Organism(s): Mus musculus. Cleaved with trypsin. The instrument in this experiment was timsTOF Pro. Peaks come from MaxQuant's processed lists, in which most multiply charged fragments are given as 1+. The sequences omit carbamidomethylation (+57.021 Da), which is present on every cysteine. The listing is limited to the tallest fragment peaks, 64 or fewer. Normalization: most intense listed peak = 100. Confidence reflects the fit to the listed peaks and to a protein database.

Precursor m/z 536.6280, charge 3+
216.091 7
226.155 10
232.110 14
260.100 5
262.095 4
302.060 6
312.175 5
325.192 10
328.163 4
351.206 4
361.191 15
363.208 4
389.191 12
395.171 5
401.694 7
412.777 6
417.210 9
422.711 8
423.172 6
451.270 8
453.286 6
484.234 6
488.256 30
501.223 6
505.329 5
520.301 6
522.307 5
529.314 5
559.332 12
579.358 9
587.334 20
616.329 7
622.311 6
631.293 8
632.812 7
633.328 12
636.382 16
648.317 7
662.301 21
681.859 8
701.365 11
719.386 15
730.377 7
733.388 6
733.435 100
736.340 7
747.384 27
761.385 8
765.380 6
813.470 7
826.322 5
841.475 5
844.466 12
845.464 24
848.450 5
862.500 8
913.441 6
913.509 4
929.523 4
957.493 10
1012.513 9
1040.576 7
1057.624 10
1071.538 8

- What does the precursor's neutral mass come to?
  1606.862 Da = 3 × (m/z − 1.00728).

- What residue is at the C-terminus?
  K, that is, lysine.

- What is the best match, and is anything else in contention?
  CVYKPVQPGPHVVK (confidence 0.99)

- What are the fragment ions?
  232.110,a2
389.191,internal PGPH
395.171,a3
423.172,b3
529.314,y10²⁺
579.358,y5
587.334,internal PGPHVV
631.293,b5-NH3
636.382,y6
648.317,b5
681.859,b12²⁺
719.386,a6
733.435,y7
747.384,b6
844.466,y8-NH3
1040.576,y10-NH3
1057.624,y10